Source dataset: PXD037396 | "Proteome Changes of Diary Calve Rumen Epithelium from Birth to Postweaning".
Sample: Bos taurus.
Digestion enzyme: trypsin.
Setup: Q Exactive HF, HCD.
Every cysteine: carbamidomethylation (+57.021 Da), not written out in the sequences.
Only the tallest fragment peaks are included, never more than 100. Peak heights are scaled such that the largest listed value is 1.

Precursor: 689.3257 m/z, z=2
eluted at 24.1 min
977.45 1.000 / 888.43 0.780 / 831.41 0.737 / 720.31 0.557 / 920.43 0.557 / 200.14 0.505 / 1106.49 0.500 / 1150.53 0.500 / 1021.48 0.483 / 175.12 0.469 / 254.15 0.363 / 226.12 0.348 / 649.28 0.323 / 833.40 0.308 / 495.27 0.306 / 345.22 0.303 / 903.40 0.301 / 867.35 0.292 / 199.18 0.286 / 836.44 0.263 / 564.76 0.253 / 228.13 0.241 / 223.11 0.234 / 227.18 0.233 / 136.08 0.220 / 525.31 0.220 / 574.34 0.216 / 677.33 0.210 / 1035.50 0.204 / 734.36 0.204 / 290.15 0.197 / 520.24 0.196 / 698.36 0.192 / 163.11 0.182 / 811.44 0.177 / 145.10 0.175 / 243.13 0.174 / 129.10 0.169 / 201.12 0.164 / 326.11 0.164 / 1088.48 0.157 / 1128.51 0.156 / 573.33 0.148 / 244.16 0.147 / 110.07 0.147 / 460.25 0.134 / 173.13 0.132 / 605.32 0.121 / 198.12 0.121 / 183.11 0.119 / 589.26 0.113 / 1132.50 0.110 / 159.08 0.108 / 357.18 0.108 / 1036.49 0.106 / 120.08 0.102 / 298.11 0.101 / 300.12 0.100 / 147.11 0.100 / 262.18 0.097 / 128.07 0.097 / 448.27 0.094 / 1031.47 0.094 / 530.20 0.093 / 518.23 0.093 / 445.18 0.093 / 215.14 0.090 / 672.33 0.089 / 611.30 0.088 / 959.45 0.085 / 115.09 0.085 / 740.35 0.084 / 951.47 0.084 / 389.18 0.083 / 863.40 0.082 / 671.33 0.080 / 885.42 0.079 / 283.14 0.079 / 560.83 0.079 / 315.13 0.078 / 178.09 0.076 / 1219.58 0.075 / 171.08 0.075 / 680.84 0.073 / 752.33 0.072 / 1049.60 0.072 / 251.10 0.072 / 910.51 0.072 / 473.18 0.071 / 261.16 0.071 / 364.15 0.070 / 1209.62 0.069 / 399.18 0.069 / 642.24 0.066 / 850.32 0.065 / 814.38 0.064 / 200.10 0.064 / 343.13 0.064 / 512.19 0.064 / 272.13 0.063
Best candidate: ASLEGSLAETEN(+0.98)R
How sure: firm, 99%
Elemental formula: C55H92N16O25
Bonds covered: 10 of 12
Stretches of unproven order: A1-S2, T10-E11
Peak annotations: [(175.12, "y(1)+"), (290.15, "y(2)+"), (520.24, "y(4)+"), (649.28, "y(5)+"), (720.31, "y(6)+"), (833.40, "y(7)+"), (920.43, "y(8)+"), (977.45, "y(9)+"), (1106.49, "y(10)+"), (1219.58, "y(11)+"), (159.08, "b(2)+"), (272.13, "y(2)-H2O+"), (903.40, "y(8)-NH3+"), (959.45, "y(9)-H2O+"), (1088.48, "y(10)-H2O+"), (254.15, "b(3)-H2O+"), (244.16, "a(3)+")]